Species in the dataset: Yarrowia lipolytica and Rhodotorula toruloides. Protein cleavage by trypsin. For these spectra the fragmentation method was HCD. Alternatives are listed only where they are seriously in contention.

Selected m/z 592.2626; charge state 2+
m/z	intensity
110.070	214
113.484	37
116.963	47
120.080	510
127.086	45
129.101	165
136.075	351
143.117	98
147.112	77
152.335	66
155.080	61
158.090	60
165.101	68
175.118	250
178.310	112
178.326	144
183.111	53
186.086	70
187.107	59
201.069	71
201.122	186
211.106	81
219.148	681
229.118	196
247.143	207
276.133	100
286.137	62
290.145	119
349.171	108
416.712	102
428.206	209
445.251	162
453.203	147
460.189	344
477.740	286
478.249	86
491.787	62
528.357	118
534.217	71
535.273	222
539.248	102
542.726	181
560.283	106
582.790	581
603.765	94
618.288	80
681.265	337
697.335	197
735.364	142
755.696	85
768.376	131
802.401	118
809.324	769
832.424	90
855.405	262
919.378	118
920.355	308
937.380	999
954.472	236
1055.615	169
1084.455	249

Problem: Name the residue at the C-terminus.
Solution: R, arginine.

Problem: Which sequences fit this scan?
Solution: VFQQC[Nethylmaleimide]YDR (high, 99%)

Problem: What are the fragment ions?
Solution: 937.380 y_6, 809.324 y_5, 219.148 a_2, 120.080 F immonium, 136.075 Y immonium, 460.189 y_6-H2O 2+, 681.265 y_4, 920.355 y_6-NH3, 175.118 y_1, 1084.455 y_7, 247.143 b_2, 542.726 y_7 2+, 453.203 y_3, 290.145 y_2, 919.378 y_6-H2O, 276.133 int(FQ), 534.217 y_7-NH3 2+, 158.090 y_1-NH3

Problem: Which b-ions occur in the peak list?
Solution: b2.